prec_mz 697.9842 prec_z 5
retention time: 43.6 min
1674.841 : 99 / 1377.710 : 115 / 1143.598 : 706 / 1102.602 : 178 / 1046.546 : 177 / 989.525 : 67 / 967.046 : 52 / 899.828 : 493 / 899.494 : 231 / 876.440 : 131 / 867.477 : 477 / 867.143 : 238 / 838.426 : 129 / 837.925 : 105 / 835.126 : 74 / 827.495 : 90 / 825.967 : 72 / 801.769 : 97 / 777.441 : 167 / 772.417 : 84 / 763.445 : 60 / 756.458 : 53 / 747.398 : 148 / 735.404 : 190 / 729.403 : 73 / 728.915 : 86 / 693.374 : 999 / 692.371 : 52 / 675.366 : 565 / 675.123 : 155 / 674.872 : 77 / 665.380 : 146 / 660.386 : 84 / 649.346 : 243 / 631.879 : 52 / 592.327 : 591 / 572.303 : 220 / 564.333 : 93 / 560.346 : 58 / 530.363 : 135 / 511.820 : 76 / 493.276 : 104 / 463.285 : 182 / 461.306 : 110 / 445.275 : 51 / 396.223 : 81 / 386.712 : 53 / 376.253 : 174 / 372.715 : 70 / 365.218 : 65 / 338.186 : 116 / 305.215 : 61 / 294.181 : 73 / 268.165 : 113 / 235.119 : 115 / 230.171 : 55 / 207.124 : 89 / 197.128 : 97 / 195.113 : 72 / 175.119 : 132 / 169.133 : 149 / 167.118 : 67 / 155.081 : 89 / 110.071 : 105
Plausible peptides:
1. (tmtpro)-ASETPPPVAQPK(tmtpro)PEAPHPGLETTLQER	firm
PTMs: a TMTpro tag on the N-terminus and a TMTpro tag on K12
Calculated mass: 3484.8811 Da
Organism: Homo sapiens
Observed mass: 3484.885 Da
Residues the ladder does not order: P7-V8, A9-Q10, P11-K12, P13-A15, P16-H17, T22-E26
Peaks accounted for:
mz,ion
175.119,y1
747.398,y6
876.440,y7
989.525,y8
1046.546,y9
1143.598,y10
572.303,y10^2
1377.710,y12
1674.841,y15
837.925,y15^2
1102.602,y17^2
735.404,y17^3
801.769,y19^3
867.143,y21^3
899.494,y22^3
376.253,b1
463.285,b2
592.327,b3
693.374,b4
445.275,b2-H2O
675.366,b4-H2O
772.417,b5-H2O
564.333,a3
665.380,a4
155.081,int PG
167.118,int PP-CO
169.133,int PV-CO
195.113,int PP
197.128,int PV
207.124,int PH-CO
235.119,int PH
268.165,int PVA
294.181,int PPV
365.218,int PPVA
396.223,int PVAQ
493.276,int PPVAQ
530.363,int PK(tmtpro)
756.458,int PK(tmtpro)PE
827.495,int PK(tmtpro)PEA
110.071,imm(H)
305.215,whole tag
838.426,y15^2 isotope
867.477,y21^3 isotope
899.828,y22^3 isotope

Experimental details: Derived from Homo sapiens. The sample: material: cells. Proteolysis: trypsin. Acquired with HCD fragmentation.